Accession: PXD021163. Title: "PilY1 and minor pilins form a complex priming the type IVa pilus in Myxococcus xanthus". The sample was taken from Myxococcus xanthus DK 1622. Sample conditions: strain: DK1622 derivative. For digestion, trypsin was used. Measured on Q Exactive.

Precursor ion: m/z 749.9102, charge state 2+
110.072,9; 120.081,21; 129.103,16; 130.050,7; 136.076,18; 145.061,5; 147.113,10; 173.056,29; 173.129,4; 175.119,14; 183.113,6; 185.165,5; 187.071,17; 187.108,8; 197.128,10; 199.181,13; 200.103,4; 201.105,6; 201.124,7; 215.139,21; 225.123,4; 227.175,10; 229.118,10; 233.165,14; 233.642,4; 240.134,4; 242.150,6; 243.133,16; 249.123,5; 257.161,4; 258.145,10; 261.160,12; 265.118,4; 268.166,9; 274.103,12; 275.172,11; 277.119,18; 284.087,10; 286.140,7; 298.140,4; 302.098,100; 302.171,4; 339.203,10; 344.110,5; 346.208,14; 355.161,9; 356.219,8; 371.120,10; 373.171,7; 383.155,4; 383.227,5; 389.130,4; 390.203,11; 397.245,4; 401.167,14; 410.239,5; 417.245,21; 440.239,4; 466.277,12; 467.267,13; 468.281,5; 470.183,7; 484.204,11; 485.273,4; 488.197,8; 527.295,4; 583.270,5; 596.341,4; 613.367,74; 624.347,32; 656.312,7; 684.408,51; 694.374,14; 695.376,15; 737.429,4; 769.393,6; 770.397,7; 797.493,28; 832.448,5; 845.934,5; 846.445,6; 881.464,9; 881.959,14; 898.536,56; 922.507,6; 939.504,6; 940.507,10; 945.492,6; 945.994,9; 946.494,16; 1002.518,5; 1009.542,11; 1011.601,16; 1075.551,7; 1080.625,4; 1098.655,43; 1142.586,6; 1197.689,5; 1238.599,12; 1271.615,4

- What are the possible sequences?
  DGEVSLTLAPVAAQK
Conf.: 0.99
Other candidates: none close

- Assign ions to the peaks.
  302.098 -> b3, 613.367 -> y6, 898.536 -> y9, 684.408 -> y7, 1098.655 -> y11, 173.056 -> b2, 797.493 -> y8, 215.139 -> internal LT, 417.245 -> y4, 187.071 -> internal GE, 129.103 -> y1-H2O, 401.167 -> b4, 346.208 -> y3, 274.103 -> a3, 275.172 -> y2, 284.087 -> b3-H2O, 197.128 -> internal PV, 147.113 -> y1, 258.145 -> y2-NH3, 339.203 -> internal APVA, 229.118 -> internal EV, 268.166 -> internal APV, 488.197 -> b5, 187.108 -> internal VS, 201.124 -> internal SL, 470.183 -> b5-H2O, 286.140 -> internal GEV, 373.171 -> a4, 242.150 -> internal VAA, 183.113 -> internal SL-H2O, 583.270 -> b6-H2O, 145.061 -> a2, 383.227 -> internal TLAP, 200.103 -> internal AQ, 302.171 -> internal SLT, 257.161 -> y2-H2O, 173.129 -> internal SL-CO, 383.155 -> b4-H2O, 596.341 -> y6-NH3

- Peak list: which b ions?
  b2, b3, b4 and b5.